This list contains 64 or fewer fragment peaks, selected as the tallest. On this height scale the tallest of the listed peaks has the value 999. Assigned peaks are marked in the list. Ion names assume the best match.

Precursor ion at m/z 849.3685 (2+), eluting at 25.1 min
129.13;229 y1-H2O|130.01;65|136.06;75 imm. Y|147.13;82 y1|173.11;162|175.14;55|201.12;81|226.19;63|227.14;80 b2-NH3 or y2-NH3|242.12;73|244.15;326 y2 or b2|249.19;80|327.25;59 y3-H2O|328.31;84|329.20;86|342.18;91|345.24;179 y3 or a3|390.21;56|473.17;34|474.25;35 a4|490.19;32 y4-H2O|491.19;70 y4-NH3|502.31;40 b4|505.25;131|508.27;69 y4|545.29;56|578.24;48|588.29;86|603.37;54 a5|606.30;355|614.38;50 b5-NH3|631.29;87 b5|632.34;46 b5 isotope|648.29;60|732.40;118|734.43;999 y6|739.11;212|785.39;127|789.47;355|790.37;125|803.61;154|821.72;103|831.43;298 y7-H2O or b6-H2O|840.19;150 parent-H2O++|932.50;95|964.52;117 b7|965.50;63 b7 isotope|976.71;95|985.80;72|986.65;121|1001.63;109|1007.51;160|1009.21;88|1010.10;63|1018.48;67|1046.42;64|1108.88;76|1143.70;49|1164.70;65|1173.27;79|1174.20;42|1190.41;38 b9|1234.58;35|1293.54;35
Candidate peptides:
  SREEEW(diox)DPEYTPK (prob. 90%)
PTMs: dioxidation on W6; Molecular formula: C73H104N18O29; Theoretical neutral mass: 1696.7217 Da; Intensity explained: 43%; Backbone bonds with an ion: 5 of 12; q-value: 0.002; Taxon: Mus musculus; Neutral mass: 1696.722 Da; Order not fixed by the main ion series: S1-E4, W6-D7, P8-E9, Y10-P12

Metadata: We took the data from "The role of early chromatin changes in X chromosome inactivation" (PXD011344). organism=Mus musculus. The sample: strain: TX1072 female embryonic stem cell line or derived clone; material: embryonic stem cell nuclear extract; extract: anti-FLAG immunoprecipitation, on-bead digest. enzyme=trypsin. The instrument was Orbitrap Fusion, and the fragmentation method was HCD. Fragments were measured at unit resolution, so match them within 0.5 m/z.